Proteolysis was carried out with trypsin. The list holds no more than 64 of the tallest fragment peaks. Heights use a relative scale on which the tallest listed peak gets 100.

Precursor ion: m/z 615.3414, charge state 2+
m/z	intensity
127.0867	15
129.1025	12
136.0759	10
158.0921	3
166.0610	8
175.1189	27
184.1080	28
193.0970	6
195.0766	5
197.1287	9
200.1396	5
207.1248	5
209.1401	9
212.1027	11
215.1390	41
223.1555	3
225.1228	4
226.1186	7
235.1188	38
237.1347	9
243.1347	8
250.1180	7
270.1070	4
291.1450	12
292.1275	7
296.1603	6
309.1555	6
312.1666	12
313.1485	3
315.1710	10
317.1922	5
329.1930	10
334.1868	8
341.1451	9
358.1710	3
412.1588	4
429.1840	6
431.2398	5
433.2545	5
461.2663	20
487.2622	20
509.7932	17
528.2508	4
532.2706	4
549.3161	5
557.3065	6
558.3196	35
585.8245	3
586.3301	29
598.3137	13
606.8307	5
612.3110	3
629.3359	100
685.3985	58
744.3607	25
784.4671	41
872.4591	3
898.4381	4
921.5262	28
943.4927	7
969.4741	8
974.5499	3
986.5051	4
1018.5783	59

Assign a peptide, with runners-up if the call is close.
  NPPHVVVGTPGR [0.99]

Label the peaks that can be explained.
175.12 y(1) +R; 329.19 y(3) +PG; 487.26 y(5) +GT; 586.33 y(6) +V; 685.40 y(7) +V; 784.47 y(8) +V; 921.53 y(9) +H; 461.27 y(9)(2+); 1018.58 y(10) +P; 509.79 y(10)(2+); 558.32 y(11)(2+) +P; 212.10 b(2) +NP; 309.16 b(3) +P; 158.09 y(1)-NH3; 312.17 y(3)-NH3; 549.32 y(11)-H2O(2+); 195.08 b(2)-NH3; 291.15 b(3)-H2O; 292.13 b(3)-NH3; 429.18 b(4)-NH3; 528.25 b(5)-NH3; 184.11 a(2); 606.83 p-NH3(2+); 207.12 internal PH-CO; 209.14 internal HV-CO; 235.12 internal PH; 237.13 internal HV; 313.15 internal GTPG; 334.19 internal PHV; 431.24 internal PPHV; 433.25 internal PHVV

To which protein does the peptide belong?
RNA helicase (PTSG_00085, F2TVH0, Salpingoeca rosetta), residues 162 to 173.

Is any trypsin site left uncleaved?
No site was missed.

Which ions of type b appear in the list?
b2 and b3.

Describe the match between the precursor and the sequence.
Calculation gives m/z 615.3411, hence an error of +0.5 ppm.